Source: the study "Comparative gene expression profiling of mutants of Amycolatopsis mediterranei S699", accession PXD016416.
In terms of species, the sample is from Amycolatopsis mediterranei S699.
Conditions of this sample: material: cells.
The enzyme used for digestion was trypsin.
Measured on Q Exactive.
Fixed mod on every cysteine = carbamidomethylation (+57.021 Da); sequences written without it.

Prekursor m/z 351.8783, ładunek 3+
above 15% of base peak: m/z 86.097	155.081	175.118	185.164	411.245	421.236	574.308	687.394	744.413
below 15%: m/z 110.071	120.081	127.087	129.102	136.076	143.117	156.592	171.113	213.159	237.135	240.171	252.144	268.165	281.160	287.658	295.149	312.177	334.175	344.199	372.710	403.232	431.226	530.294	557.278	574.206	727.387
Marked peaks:
ion	m/z
y1	175.118
y2	312.177
y2^2	156.592
y3	411.245
y4	574.308
y4^2	287.658
y5	687.394
y5^2	344.199
y6	744.413
y6^2	372.710
y7^2	421.236
y7^3	281.160
b2	213.159
y2-17	295.149
y4-17	557.278
y6-17	727.387
a2	185.164
int. PG-28	127.087
int. GL-28	143.117
int. PG	155.081
int. GL	171.113
int. VH	237.135
int. PGL	268.165
int. GLY	334.175
int. PGLY	431.226
int. PGLYV	530.294
immonium L/I	86.097
immonium H	110.071
immonium Y	136.076
Proposed sequence: IVPGLYVHR
ID confidence: firm, 99%
Modifications: none
Calculated monoisotopic mass: 1052.6131 Da
Mass error: -0.0 ppm
Matched intensity: 97%
Bond coverage: 7 of 8
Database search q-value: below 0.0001
Species: Amycolatopsis mediterranei
Neutral mass: 1052.613 Da